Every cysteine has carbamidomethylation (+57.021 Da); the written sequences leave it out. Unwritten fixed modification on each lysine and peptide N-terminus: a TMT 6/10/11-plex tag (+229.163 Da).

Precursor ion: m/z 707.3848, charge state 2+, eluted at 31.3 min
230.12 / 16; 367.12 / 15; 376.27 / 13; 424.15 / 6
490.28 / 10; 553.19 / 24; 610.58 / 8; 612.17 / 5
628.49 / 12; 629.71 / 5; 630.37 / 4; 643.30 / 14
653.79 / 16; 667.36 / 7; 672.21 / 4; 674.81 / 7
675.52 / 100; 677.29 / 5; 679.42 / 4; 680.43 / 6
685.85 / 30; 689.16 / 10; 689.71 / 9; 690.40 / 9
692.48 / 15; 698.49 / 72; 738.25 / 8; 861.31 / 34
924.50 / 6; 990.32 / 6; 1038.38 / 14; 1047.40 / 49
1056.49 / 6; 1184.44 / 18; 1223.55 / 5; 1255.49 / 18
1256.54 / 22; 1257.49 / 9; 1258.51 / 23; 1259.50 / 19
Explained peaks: 376.27: y1; 490.28: y2; 861.31: y5; 990.32: y6; 1047.40: y7; 367.12: b1; 424.15: b2; 553.19: b3; 738.25: b5; 924.50: b6; 1038.38: b7; 698.49: precursor-H2O²⁺
Ranked matches:
  HGEGQWNK [confident, 99%]
Chemical formula: C57[13C]8H98N16[15N]2O17; Monoisotopic mass: 1412.7566 Da; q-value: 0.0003; Source protein: Bisphosphoglycerate mutase (Bpgm, P15327); Species: Mus musculus; Measured neutral mass: 1412.755 Da

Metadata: Organism of origin: Mus musculus. Sample conditions: strain: C57BL/6J background; material: hippocampus; time: postnatal day 20; extract: total proteome (phospho-enrichment flow-through), high-pH reversed-phase fraction; tmt mix: 5 control and 5 Ndr1/2 double knockout hippocampi; fraction: high-pH fraction 4. Digested with trypsin. Spectra were acquired by CID fragmentation; the instrument was Orbitrap Eclipse. Fragment m/z values are accurate only to about 0.5.